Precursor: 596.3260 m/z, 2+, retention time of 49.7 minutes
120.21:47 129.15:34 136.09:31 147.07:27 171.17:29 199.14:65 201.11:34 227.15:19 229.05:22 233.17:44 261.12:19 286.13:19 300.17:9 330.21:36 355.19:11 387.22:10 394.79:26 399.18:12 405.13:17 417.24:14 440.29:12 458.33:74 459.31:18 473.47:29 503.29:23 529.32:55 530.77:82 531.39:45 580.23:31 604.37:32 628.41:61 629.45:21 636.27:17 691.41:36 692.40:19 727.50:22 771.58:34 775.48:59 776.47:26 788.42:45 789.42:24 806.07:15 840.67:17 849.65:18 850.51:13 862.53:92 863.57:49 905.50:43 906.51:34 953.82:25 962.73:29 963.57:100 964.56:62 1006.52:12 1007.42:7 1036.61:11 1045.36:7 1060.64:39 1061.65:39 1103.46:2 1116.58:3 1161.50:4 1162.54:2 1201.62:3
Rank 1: MPTSFVAPTIK
Confidence: very high, 99%
Calculated monoisotopic mass: 1190.6369 Da
Error: +0.4 ppm
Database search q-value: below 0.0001
Peak annotations: 147.07 y(1), 458.33 y(4), 529.32 y(5), 628.41 y(6), 775.48 y(7), 862.53 y(8), 963.57 y(9), 1060.64 y(10), 530.77 y(10)^2, 229.05 b(2), 330.21 b(3), 417.24 b(4), 129.15 y(1)-H2O, 440.29 y(4)-H2O, 473.47 y(9)-H2O^2, 399.18 b(4)-H2O, 201.11 a(2), 120.21 imm(F), 459.31 y(4)+i, 629.45 y(6)+i, 776.47 y(7)+i, 863.57 y(8)+i, 964.56 y(9)+i

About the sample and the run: The sample originates from Mus musculus. The sample: strain: TX1072 female embryonic stem cell line or derived clone; material: embryonic stem cell nuclear extract; extract: anti-FLAG immunoprecipitation, on-bead digest. Proteolysis was carried out with trypsin. Fragment spectra were generated by HCD and measured on Orbitrap Fusion. Low-resolution MS/MS; allow 0.5 m/z on fragment masses.